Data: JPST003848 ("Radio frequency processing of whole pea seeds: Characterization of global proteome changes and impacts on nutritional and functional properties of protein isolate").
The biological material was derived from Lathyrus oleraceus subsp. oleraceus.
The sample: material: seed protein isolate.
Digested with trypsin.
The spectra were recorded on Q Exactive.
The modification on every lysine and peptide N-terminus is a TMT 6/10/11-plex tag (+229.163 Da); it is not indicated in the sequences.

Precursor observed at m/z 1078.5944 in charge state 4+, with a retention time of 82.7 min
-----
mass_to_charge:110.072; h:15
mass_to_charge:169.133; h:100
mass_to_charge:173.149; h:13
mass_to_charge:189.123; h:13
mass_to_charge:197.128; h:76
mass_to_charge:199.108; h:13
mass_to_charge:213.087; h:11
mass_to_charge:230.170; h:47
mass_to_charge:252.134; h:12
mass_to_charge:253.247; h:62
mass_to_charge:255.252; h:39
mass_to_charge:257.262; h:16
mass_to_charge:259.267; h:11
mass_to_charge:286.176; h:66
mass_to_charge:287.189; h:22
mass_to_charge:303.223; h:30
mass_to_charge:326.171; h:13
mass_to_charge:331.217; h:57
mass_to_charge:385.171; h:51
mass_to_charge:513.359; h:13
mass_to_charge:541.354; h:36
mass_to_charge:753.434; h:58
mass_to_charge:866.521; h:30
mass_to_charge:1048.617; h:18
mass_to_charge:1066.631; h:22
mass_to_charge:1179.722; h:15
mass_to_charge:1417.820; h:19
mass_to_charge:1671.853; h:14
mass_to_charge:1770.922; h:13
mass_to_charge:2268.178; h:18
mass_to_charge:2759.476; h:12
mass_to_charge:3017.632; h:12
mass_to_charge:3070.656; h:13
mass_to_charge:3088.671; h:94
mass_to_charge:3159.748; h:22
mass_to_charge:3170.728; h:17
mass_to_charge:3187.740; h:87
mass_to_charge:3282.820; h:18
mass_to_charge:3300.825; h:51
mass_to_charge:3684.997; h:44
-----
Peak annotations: 189.12 y2 +VA, 286.18 y3 +P, 331.22 b1 +T, 541.35 b3 +PL, 753.43 b5 +PD, 866.52 b6 +I, 1066.63 b8 +VT, 1179.72 b9 +I, 1417.82 b11 +HT, 3017.63 b23, 3088.67 b24 +A, 3187.74 b25 +V, 3300.83 b26 +L, 3685.00 b30, 1048.62 b8-18, 3070.66 b24-18, 3170.73 b25-17, 3282.82 b26-18, 303.22 a1, 513.36 a3, 3159.75 a25, 169.13 VP-28 internal, 197.13 VP internal, 199.11 TP internal, 213.09 PD internal, 326.17 LPD internal, 385.17 PTAD internal, 110.07 immonium H, 230.17 whole tag
Proposed peptide: TPLPDIVTIHTPKEEEEYRPAAAAVLPTADIEVPVA (0.90)
PTMs: only the fixed ones
Molecular formula: C190[13C]8H318N44[15N]2O60
Precursor error: +0.7 ppm
Matched intensity: 82%
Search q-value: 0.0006
Organism: Pisum sativum
Residues whose order the peaks leave open: P2-L3, P4-D5, V7-T8, H10-T11, P12-A23, P27-D30, I31-V33, V35-A36